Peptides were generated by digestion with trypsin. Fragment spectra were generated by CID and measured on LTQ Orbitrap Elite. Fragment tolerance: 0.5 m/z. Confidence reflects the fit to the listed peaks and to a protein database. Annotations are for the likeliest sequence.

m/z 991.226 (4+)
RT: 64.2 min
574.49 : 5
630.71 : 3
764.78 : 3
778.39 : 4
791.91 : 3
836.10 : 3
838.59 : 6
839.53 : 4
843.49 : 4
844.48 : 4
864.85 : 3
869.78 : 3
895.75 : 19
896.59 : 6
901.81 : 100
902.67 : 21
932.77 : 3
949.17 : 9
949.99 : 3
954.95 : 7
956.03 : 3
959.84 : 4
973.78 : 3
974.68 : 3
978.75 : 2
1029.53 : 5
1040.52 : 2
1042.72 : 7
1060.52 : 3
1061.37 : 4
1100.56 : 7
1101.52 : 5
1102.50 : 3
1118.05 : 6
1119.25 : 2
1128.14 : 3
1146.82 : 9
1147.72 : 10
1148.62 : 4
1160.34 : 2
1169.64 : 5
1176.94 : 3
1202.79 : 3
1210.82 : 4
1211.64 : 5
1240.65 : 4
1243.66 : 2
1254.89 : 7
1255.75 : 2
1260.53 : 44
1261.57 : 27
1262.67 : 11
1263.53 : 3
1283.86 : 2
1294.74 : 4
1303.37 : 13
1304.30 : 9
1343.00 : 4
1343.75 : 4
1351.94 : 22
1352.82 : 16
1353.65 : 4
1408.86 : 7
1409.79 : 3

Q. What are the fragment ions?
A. 901.81 (y(23)^3), 1260.53 (b(11)), 1261.57 (b(11) isotope), 1351.94 (y(23)^2), 1303.37 (y(22)^2), 1147.72 (y(10)), 1146.82 (y(19)^2), 949.17 (y(24)-H2O^3 or y(24)-NH3^3), 1100.56 (b(10)), 838.59 (y(7)), 1101.52 (b(10) isotope), 1029.53 (b(9)), 843.49 (b(8)), 1148.62 (y(10) isotope), 839.53 (y(7) isotope), 1060.52 (y(17)^2)

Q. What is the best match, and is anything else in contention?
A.
  LGYTTGHIWAC[Carbamidomethyl]PPSEGDDYIFHC[Carbamidomethyl]HPPDQKIPKPK 0.99

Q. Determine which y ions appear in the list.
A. y7, y10, y17, y19, y22 and y23.

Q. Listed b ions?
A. b8, b9, b10 and b11.

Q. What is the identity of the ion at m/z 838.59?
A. The peak at m/z 838.59 is the ion y(7), which here means the last 7 residues (QKIPKPK), charge 1+.

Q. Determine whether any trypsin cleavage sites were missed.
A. The number of missed sites is 1: after K29.